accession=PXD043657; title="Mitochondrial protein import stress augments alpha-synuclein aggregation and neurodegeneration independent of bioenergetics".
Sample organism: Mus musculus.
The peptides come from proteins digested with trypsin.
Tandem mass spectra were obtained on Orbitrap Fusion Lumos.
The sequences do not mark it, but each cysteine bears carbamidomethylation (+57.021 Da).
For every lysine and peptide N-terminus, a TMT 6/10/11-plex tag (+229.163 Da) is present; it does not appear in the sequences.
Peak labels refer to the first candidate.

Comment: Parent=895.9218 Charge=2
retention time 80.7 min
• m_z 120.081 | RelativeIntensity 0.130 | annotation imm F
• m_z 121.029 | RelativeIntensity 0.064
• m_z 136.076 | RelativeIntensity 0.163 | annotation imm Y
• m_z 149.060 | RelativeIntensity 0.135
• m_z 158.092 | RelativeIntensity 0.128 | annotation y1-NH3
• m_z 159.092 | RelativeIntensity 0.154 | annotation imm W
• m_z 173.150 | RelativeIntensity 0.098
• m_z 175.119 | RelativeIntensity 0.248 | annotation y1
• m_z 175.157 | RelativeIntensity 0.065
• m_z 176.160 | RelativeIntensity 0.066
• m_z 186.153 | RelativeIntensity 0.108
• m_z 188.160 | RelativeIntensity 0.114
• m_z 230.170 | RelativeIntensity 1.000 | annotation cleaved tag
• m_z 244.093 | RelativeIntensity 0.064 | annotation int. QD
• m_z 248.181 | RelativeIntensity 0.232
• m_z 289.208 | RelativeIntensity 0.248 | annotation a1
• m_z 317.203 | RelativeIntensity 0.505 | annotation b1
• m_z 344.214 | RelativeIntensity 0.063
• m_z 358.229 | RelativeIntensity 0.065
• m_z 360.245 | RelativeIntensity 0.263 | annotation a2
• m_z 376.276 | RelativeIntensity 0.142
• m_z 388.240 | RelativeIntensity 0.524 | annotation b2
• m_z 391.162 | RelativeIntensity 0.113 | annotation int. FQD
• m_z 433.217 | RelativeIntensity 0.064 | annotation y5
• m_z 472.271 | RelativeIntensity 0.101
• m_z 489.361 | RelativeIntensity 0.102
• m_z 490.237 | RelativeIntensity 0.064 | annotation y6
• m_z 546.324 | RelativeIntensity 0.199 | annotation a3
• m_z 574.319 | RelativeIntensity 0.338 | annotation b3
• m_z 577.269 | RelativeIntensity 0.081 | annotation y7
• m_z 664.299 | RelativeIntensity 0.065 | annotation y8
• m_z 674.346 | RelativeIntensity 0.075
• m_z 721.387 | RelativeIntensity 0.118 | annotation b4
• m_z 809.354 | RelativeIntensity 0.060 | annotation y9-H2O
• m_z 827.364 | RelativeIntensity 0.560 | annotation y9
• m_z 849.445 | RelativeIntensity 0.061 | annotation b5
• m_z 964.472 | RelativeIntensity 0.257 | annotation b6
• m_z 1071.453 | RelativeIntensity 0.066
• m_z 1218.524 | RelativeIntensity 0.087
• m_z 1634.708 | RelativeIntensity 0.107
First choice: SAWFQDYSSGGGGSR - high
Mods: only the fixed ones
Molecular formula: C75[13C]4H112N21[15N]O26
Monoisotopic mass: 1789.8223 Da
Error: +3.8 ppm
Matched intensity: 76%
Protein: 182 kDa tankyrase-1-binding protein (Tnks1bp1, P58871)
Location: 947-961
Protein's organism: Mus musculus
Precursor neutral mass: 1789.829 Da
Residues whose order the peaks leave open: G11-S14